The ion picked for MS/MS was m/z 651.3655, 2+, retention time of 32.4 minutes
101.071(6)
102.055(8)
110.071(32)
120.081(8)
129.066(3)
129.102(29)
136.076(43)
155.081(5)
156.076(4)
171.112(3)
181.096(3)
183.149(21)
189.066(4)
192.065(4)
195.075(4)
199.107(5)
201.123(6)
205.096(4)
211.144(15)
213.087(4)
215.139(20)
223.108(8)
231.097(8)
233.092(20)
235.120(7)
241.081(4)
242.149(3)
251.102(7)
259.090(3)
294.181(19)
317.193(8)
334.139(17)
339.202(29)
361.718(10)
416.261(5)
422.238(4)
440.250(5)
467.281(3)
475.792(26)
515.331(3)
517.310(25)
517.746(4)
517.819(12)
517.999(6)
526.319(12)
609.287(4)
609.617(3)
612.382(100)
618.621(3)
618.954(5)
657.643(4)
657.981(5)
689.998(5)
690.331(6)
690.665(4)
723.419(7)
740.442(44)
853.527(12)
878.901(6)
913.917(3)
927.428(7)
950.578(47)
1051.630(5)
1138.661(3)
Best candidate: YSTPIQPVVRAA (99%)
Theoretical neutral mass: 1300.7139 Da
Explained intensity: 65%
Backbone bonds with an ion: 9 of 11
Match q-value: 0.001
Taxon: Diaphorina citri
Order taken from the database: R10-A12
Fragment annotation:
101.071(6) [immonium Q]
102.055(8) [none]
110.071(32) [none]
120.081(8) [none]
129.066(3) [none]
129.102(29) [none]
136.076(43) [immonium Y]
155.081(5) [none]
156.076(4) [none]
171.112(3) [internal TP-CO]
181.096(3) [internal TP-H2O]
183.149(21) [internal PI-CO]
189.066(4) [none]
192.065(4) [none]
195.075(4) [none]
199.107(5) [internal TP]
201.123(6) [none]
205.096(4) [none]
211.144(15) [internal PI]
213.087(4) [none]
215.139(20) [none]
223.108(8) [a2]
231.097(8) [none]
233.092(20) [b2-H2O]
235.120(7) [none]
241.081(4) [none]
242.149(3) [internal IQ]
251.102(7) [b2]
259.090(3) [none]
294.181(19) [none]
317.193(8) [y3]
334.139(17) [b3-H2O]
339.202(29) [internal PIQ]
361.718(10) [none]
416.261(5) [y4]
422.238(4) [none]
440.250(5) [internal TPIQ]
467.281(3) [y9-NH3^2]
475.792(26) [y9^2]
515.331(3) [y5]
517.310(25) [y10-H2O^2]
517.746(4) [none]
517.819(12) [none]
517.999(6) [none]
526.319(12) [y10^2]
609.287(4) [none]
609.617(3) [none]
612.382(100) [y6]
618.621(3) [none]
618.954(5) [none]
657.643(4) [none]
657.981(5) [none]
689.998(5) [none]
690.331(6) [none]
690.665(4) [none]
723.419(7) [y7-NH3]
740.442(44) [y7]
853.527(12) [y8]
878.901(6) [none]
913.917(3) [none]
927.428(7) [none]
950.578(47) [y9]
1051.630(5) [y10]
1138.661(3) [y11]

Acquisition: The sample material stems from Diaphorina citri. Note that the peptides were measured with no protease digestion. Note that the instrument was Orbitrap Fusion Lumos.